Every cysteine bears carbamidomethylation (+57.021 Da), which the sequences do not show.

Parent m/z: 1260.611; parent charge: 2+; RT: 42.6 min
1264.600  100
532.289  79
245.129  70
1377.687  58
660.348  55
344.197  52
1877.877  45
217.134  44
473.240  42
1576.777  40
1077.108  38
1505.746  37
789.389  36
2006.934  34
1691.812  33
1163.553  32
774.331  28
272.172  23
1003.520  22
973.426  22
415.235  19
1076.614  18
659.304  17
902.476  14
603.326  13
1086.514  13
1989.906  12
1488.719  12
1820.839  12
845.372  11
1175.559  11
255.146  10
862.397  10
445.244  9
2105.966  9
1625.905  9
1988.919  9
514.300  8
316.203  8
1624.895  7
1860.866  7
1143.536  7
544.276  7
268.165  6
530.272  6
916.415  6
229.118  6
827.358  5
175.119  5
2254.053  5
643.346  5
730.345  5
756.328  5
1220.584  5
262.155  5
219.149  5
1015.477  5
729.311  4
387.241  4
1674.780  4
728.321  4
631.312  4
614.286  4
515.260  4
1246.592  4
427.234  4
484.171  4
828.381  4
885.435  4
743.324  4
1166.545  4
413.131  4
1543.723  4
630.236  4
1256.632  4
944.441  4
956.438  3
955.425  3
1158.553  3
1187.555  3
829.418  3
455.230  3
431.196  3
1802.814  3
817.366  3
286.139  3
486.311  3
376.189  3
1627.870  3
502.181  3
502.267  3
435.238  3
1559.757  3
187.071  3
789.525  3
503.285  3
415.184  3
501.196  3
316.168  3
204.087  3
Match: AVPFVEGEDAQITCTIEGAPYPR
Reliability: high, 99%
Modifications: only the fixed ones; Calculated mass: 2519.2002 Da; Intensity explained: 76%; Cleavages seen: 21 of 22; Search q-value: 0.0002
Matched peaks: {"y1+ +R": 175.119, "y2+ +P": 272.172, "y3+ +Y": 435.238, "y4+ +P": 532.289, "y5+ +A": 603.326, "y6+ +G": 660.348, "y7+ +E": 789.389, "y8+ +I": 902.476, "y9+ +T": 1003.520, "y10+ +C": 1163.553, "y11+ +T": 1264.600, "y12+ +I": 1377.687, "y13+ +Q": 1505.746, "y14+ +A": 1576.777, "y15+ +D": 1691.812, "y16+ +E": 1820.839, "y17+ +G": 1877.877, "y18+ +E": 2006.934, "y19+ +V": 2105.966, "y21++ +PF": 1175.559, "b3+ +AVP": 268.165, "b4+ +F": 415.235, "b5+ +V": 514.300, "b6+ +E": 643.346, "b8+ +GE": 829.418, "b9+ +D": 944.441, "b10+ +A": 1015.477, "b11+ +Q": 1143.536, "b12+ +I": 1256.632, "b17+": 1860.866, "b19+ +GA": 1988.919, "y2-NH3+": 255.146, "y4-NH3+": 515.260, "y11-H2O+": 1246.592, "y13-NH3+": 1488.719, "y14-NH3+": 1559.757, "y15-NH3+": 1674.780, "y18-NH3+": 1989.906, "y21-H2O++": 1166.545, "a4+": 387.241, "a5+": 486.311, "int. EG": 187.071, "int. PF-CO": 217.134, "int. VE": 229.118, "int. PF": 245.129, "int. VEG": 286.139, "int. VPF": 344.197, "int. FVE": 376.189, "int. VEGE": 415.184, "int. PFVE": 473.240, "int. PFVEGE": 659.304}

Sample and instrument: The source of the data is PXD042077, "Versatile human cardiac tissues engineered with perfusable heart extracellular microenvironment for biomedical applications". Organism(s): Sus scrofa domesticus. Sample conditions: material: decellularized heart extracellular matrix hydrogel. The proteins had been digested by trypsin. The spectra come from Q Exactive HF, and fragmentation was by HCD.